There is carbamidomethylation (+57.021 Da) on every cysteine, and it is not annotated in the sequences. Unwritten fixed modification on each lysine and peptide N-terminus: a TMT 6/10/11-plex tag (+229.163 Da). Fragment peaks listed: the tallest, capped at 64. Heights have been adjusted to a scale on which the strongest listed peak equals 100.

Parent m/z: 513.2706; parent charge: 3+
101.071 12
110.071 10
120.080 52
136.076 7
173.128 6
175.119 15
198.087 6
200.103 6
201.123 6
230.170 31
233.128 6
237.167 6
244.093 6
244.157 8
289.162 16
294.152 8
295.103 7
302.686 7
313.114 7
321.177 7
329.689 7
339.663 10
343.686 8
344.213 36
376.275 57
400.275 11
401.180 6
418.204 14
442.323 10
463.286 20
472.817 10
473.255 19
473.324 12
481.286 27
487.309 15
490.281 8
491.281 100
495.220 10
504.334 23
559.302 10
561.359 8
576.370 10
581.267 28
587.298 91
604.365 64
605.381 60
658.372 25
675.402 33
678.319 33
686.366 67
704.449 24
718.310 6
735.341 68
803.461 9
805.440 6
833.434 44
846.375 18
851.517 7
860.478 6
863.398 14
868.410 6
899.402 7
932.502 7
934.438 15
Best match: NFIAQGPYENR
Posterior probability: 99%
Could also be: -
Formula: C66[13C]4H105N18[15N]O20
Share of listed intensity explained: 51%
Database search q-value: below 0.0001
Source protein: V-type proton ATPase subunit B, brain isoform (PGM1, A0ABI7ZMF7)
Precursor neutral mass: 1536.790 Da
Peak annotations:
b2 491.281
y6 735.341
b3 604.365
Imm-F 120.080
b1 344.213
b4 675.402
y5 678.319
tag ion 230.170
y4 581.267
b4-17 658.372
a2 463.286
y7-17 846.375
y2 289.162
y1 175.119
y8 934.438
y7 863.398
y3 418.204
Imm-Q 101.071
y5^2 339.663
a3 576.370
b5 803.461
Imm-Y 136.076
y6-17 718.310
internal EN 244.093
y3-17 401.180
internal AQ 200.103
b6 860.478
Likely interfering peptide: DQNVFVTQK (3+), giving y1 376.275, b2 473.255, y2 504.334, b3 587.298, y3 605.381, b4 686.366, y4 704.449, b5 833.434, y5 851.517, b6 932.502

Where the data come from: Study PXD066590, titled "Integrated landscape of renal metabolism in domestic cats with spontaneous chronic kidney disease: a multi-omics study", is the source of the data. This one is from Felis catus. Digest: trypsin. Spectra from Orbitrap Fusion Lumos.